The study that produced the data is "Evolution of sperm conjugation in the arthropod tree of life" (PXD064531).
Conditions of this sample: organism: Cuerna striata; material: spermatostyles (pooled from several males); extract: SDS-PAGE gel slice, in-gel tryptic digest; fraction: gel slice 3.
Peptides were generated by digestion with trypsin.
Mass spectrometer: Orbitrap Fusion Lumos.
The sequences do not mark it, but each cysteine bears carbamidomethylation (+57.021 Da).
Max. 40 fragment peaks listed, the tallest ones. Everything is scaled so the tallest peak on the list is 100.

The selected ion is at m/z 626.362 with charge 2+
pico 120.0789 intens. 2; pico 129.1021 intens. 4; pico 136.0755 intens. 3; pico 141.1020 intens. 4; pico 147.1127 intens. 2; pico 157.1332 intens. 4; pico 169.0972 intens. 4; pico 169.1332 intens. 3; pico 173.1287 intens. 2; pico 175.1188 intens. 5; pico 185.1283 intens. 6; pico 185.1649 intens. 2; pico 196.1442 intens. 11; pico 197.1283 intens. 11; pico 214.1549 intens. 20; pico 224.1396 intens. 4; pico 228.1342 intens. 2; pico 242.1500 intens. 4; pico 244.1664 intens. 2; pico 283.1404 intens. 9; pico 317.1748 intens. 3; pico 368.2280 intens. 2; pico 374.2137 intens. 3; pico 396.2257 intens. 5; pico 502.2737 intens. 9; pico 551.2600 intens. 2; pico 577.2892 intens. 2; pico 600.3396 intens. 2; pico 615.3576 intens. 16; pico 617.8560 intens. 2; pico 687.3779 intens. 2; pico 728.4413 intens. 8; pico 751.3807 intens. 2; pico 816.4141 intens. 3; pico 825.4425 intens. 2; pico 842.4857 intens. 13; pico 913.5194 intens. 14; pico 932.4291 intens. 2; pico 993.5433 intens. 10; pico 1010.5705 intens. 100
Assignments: {"y1 +R": 175.1188, "y3 +AQ": 374.2137, "y4 +Q": 502.2737, "y5 +L": 615.3576, "y6 +L": 728.4413, "y7 +N": 842.4857, "y8 +A": 913.5194, "y9 +P": 1010.5705, "b2 +QL": 242.1500, "y9-17": 993.5433, "b2-18": 224.1396, "a2": 214.1549, "internal-PA-28": 141.1020, "internal-PA": 169.0972, "internal-NL": 228.1342, "internal-PAN": 283.1404, "internal-LPAN": 396.2257}
Assignment: QLPANLLQAQR, 0.99
Molecular formula: C54H94N18O16 | Monoisotopic mass: 1250.7095 Da | Bonds covered: 8 of 10 | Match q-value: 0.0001